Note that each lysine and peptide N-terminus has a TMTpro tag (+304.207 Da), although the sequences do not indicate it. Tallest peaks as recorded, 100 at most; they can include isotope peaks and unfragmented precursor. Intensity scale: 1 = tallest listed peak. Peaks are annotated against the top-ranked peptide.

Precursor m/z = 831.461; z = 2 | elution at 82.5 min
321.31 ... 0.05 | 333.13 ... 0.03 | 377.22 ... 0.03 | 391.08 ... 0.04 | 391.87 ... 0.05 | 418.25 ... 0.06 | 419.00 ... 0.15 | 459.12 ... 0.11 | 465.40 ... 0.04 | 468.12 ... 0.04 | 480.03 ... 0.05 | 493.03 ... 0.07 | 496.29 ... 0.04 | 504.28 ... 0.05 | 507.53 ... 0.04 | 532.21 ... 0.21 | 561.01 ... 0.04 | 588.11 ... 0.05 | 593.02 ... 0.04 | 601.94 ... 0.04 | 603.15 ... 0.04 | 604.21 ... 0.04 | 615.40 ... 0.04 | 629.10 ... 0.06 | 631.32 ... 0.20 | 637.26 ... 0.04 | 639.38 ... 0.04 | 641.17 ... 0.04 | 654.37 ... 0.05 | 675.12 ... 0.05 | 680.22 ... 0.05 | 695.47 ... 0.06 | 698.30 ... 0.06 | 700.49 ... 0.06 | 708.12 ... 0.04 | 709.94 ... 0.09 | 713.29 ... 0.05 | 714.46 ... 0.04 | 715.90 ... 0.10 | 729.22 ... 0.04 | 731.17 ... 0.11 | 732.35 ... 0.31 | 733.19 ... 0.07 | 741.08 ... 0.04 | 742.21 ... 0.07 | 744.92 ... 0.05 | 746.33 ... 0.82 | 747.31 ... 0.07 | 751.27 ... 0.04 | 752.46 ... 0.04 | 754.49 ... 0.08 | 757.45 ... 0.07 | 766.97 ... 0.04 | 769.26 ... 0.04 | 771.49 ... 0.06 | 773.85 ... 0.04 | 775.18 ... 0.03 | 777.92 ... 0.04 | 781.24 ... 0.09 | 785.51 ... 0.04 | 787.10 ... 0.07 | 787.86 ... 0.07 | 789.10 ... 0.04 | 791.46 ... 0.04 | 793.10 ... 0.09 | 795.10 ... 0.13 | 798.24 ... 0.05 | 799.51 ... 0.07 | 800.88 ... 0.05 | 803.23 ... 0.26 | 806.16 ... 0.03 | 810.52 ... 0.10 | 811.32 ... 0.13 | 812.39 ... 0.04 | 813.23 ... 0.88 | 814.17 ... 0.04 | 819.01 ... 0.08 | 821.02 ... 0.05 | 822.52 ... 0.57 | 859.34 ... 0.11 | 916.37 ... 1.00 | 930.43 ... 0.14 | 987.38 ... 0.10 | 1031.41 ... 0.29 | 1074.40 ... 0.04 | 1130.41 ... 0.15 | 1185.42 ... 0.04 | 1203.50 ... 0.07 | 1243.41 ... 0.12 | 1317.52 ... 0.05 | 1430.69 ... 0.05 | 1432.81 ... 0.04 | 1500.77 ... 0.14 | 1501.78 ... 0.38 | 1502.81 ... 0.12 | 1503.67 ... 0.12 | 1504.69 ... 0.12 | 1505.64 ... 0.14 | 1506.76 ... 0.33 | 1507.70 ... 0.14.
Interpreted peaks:
- y4, 459.12
- y5 +E, 588.11
- y6 +S, 675.12
- y7 +G, 732.35
- y8 +A, 803.23
- y9 +L, 916.37
- y10 +D, 1031.41
- y11 +V, 1130.41
- y12 +L, 1243.41
- b1 +N, 419.00
- b2 +L, 532.21
- b3 +V, 631.32
- b4 +D, 746.33
- b5 +L, 859.34
- b6 +A, 930.43
- b7 +G, 987.38
- b8 +S, 1074.40
- b9 +E, 1203.50
- b10 +N, 1317.52
- b11 +I, 1430.69
- b4-NH3, 729.22
- a1, 391.08
- a2, 504.28
- precursor-H2O^2+, 822.52
- y7 M+1, 733.19
- b4 M+1, 747.31
Plausible peptides:
1. NLVDLAGSENIGR (confident)
Modified residues: only the fixed ones; Formula: C64[13C]7H121N19[15N]2O24; Intensity explained: 47%; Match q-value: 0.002; From protein: Kinesin-like protein KIF11 (KIF11, P52732); Precursor neutral mass: 1660.907 Da; Stretches of unproven order: G12-R13

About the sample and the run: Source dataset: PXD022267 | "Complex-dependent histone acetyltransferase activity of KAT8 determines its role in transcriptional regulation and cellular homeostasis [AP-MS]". Species sampled: Homo sapiens. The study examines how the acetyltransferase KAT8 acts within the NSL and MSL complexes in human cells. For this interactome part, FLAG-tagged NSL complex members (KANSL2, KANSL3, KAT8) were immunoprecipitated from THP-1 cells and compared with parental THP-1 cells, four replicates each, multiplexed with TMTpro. Experimental condition: strain: THP-1; material: cells, anti-FLAG immunoprecipitate; treatment: anti-FLAG pull-down; mixed bait: parental, FLAG-KANSL2, FLAG-KANSL3, FLAG-KAT8. Enzymatic digestion was performed using trypsin. Fragment spectra were generated by CID and measured on Orbitrap Fusion Lumos. Expect fragment mass errors of up to 0.5 m/z.